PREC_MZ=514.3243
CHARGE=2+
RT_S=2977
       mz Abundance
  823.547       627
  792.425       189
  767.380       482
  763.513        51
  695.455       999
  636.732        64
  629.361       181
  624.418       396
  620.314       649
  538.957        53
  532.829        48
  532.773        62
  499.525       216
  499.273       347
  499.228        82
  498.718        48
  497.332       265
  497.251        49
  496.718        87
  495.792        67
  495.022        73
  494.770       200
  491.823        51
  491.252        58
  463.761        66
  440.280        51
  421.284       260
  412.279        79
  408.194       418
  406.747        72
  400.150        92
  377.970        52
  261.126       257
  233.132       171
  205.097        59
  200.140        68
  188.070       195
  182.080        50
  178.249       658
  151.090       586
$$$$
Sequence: VGLRVVAKW
Est. probability: 0.90
Could also be: none
Matched intensity: 25% | Bonds covered: 3 of 8 | Protein match: TP53-binding protein 1 (TP53BP1, Q12888) | Position in protein: 1487-1495 | Measured neutral mass: 1026.634 Da
Identified fragments: 695.455 -> b7+ | 823.547 -> b8+ | 624.418 -> b6+ | 412.279 -> b8++ | 205.097 -> y1+

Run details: Derived from Homo sapiens. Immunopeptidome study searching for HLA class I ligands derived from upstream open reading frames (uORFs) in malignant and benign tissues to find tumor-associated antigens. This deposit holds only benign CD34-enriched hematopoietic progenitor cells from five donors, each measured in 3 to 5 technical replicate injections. HLA class I immunoaffinity purification with pan-HLA antibody W6/32 from CD34-enriched progenitor cells; peptides separated on 25 cm PepMap nano-LC column, 90 min gradient, Orbitrap Fusion Lumos, data-dependent top-speed CID, m/z 400–650. Experimental condition: material: CD34-enriched hematopoietic progenitor cells from mobilized blood; clinical group: benign (no hematological malignancy); extract: HLA class I peptides (W6/32 immunoaffinity); method: nano-LC-MS/MS, Orbitrap Fusion Lumos, CID, positive. The peptides were not produced by a protease digestion step. Fragmented using CID.